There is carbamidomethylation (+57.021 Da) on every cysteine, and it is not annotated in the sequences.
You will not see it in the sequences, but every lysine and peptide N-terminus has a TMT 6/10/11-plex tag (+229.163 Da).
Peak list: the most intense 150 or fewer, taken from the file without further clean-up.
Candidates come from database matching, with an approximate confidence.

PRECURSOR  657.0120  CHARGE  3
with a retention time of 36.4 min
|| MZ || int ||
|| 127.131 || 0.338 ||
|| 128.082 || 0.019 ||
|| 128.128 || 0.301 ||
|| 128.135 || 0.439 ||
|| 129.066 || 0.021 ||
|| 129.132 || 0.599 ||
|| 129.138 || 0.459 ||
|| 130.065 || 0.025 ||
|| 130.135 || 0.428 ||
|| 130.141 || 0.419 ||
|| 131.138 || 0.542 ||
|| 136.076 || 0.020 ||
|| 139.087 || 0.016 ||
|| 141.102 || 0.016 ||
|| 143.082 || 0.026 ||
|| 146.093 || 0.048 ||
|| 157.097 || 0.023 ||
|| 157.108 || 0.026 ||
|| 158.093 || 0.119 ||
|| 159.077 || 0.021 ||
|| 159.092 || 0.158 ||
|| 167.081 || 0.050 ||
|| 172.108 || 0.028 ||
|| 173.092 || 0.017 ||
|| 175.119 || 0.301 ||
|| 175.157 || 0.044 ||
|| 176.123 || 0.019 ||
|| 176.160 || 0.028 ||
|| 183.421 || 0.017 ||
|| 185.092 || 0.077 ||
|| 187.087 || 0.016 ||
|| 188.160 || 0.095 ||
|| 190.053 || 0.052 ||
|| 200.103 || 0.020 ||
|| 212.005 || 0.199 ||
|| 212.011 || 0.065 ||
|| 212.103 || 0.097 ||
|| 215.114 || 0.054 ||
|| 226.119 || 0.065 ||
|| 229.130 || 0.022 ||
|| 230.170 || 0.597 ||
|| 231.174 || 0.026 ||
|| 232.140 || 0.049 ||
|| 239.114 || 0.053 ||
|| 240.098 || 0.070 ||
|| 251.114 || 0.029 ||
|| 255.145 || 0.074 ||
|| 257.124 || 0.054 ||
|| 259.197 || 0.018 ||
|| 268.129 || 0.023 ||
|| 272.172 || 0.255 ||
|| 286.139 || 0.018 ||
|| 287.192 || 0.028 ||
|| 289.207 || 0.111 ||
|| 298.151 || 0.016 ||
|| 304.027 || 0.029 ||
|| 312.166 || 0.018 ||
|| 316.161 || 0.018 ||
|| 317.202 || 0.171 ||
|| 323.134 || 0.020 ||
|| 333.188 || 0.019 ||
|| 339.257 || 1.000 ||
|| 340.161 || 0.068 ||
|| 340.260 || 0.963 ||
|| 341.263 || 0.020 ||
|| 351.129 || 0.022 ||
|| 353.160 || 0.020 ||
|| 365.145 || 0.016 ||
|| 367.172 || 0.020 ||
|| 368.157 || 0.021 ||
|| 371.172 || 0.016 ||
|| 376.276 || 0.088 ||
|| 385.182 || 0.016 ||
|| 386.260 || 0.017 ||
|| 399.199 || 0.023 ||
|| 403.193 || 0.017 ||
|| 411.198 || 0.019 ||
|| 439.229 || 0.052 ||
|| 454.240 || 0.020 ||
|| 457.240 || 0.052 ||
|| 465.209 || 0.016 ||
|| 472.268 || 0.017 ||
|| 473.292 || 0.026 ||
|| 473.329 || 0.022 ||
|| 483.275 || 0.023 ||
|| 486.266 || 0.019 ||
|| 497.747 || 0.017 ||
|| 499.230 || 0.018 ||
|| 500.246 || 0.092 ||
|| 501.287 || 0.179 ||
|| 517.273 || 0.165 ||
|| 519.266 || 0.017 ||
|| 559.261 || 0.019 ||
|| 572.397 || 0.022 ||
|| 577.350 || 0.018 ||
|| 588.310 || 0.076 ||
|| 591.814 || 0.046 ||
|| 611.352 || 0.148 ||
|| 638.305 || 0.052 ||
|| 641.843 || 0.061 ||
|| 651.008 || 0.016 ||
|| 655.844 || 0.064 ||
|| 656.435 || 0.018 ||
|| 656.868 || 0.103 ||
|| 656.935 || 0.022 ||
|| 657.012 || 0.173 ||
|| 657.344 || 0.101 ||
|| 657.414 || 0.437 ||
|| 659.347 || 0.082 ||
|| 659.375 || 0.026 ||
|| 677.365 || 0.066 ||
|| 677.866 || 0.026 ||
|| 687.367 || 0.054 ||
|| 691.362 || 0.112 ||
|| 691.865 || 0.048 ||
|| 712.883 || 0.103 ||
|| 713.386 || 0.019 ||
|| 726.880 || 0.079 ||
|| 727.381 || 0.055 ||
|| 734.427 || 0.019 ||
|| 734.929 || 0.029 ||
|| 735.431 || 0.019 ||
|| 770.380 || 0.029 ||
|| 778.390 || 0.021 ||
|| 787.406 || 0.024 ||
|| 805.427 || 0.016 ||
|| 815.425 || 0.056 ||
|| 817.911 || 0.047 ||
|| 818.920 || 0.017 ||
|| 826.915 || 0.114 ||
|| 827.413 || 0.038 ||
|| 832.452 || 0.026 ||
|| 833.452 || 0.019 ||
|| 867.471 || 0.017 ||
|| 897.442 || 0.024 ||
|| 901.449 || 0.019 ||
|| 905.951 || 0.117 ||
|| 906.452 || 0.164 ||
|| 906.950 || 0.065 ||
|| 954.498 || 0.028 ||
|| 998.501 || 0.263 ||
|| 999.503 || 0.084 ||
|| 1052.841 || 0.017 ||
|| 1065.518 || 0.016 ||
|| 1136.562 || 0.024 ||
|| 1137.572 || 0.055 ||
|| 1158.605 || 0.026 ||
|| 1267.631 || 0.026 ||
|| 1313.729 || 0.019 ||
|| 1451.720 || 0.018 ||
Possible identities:
  SPSWQRPNQAAPSTGR (confidence 99%)
Modified residues: only the fixed ones; Theoretical neutral mass: 1968.0129 Da; Matched intensity: 56%; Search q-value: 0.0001; Source protein: PDZ and LIM domain protein 5 (Pdlim5, Q8CI51)
Fragment assignments: 127.131 -> tag reporter; 128.128 -> tag reporter; 128.135 -> tag reporter; 129.132 -> tag reporter; 129.138 -> tag reporter; 130.135 -> tag reporter; 130.141 -> tag reporter; 131.138 -> tag reporter; 157.108 -> y1-H2O; 158.093 -> y1-NH3; 159.092 -> Imm-W; 175.119 -> y1; 176.123 -> y1 isotope; 215.114 -> y2-NH3; 230.170 -> tag ion; 231.174 -> tag ion isotope; 232.140 -> y2; 268.129 -> int PST-H2O; 286.139 -> int PST; 289.207 -> a1; 316.161 -> y3-NH3; 317.202 -> b1; 333.188 -> y3; 340.161 -> int PNQ; 353.160 -> int PSW-H2O; 371.172 -> int PSW; 385.182 -> int NQAA; 386.260 -> a2; 403.193 -> y4-NH3; 411.198 -> int PNQA; 473.292 -> a3; 483.275 -> b3-H2O; 486.266 -> b6++; 499.230 -> int PSWQ; 500.246 -> y5-NH3; 501.287 -> b3; 517.273 -> y5; 519.266 -> y14+++; 588.310 -> y6; 591.814 -> b8++; 651.008 -> parent-H2O+++; 657.012 -> parent+++; 657.344 -> parent+++ isotope; 659.347 -> y7; 659.375 -> a4; 687.367 -> b4; 691.362 -> b10++; 691.865 -> b10++ isotope; 726.880 -> b11++; 727.381 -> b11++ isotope; 770.380 -> y8-NH3; 778.390 -> y14++; 787.406 -> y8; 815.425 -> b5; 817.911 -> y15-H2O++; 826.915 -> y15++; 827.413 -> y15++ isotope; 901.449 -> y9; 954.498 -> b6-NH3; 998.501 -> y10; 999.503 -> y10 isotope; 1137.572 -> y11-NH3; 1451.720 -> y13-NH3

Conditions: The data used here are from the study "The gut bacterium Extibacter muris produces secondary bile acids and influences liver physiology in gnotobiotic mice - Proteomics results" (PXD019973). Origin (species): Mus musculus. Experimental condition: material: liver. enzyme=trypsin. The mass spectrometer used for acquisition was Q Exactive HF.